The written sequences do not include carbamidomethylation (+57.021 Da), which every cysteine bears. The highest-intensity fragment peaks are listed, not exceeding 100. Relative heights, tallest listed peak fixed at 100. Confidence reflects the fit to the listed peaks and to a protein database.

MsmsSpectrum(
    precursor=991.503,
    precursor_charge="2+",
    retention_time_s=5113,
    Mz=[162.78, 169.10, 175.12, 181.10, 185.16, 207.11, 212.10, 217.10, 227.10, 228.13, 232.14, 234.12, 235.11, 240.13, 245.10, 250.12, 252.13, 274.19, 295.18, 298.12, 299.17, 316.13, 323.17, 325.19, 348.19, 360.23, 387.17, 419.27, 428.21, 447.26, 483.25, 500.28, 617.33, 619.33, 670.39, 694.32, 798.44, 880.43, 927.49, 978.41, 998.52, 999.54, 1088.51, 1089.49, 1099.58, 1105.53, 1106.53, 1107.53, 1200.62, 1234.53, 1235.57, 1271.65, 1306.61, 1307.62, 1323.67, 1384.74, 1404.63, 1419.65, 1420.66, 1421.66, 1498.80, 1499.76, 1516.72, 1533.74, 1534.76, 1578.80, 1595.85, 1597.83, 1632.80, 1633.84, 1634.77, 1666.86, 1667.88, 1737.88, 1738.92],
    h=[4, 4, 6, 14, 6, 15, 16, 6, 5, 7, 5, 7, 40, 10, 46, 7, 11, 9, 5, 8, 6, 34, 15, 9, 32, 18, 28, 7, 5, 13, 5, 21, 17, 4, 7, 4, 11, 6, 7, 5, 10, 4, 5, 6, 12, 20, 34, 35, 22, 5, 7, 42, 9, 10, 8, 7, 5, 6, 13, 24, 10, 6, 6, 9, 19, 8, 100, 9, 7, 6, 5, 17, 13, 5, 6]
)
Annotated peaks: {"1595.85": "y15", "245.10": "b2", "1271.65": "y12", "316.13": "b3", "387.17": "b4", "1200.62": "y11", "500.28": "y4", "1666.86": "y16", "212.10": "int PN", "323.17": "b4-CH4SO", "181.10": "b2-CH4SO", "1099.58": "y10", "252.13": "b3-CH4SO", "798.44": "y7", "998.52": "y9", "240.13": "int PAA", "1498.80": "y14", "274.19": "y2", "325.19": "int PNI", "298.12": "b3-H2O", "1578.80": "y15-NH3", "927.49": "y8", "228.13": "int NI", "670.39": "y6", "1384.74": "y13", "175.12": "y1", "299.17": "int NIA", "217.10": "a2", "483.25": "y4-NH3", "227.10": "int PE", "694.32": "b7-NH3", "169.10": "int PA"}
Putative IDs:
- M[Oxidation]PAAPNIATTAEQGLPEVR 0.99
Elemental formula: C84H140N24O29S
Calculated monoisotopic mass: 1980.9939 Da
Explained intensity: 52%
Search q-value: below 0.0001
Neutral mass: 1980.991 Da

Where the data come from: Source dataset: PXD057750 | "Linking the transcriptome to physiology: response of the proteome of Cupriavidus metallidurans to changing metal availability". Sample origin: Cupriavidus metallidurans CH34. Experimental condition: medium: Tris-buffered mineral salt medium with sodium gluconate. Proteolysis: trypsin. These are HCD spectra acquired on Orbitrap Exploris 480.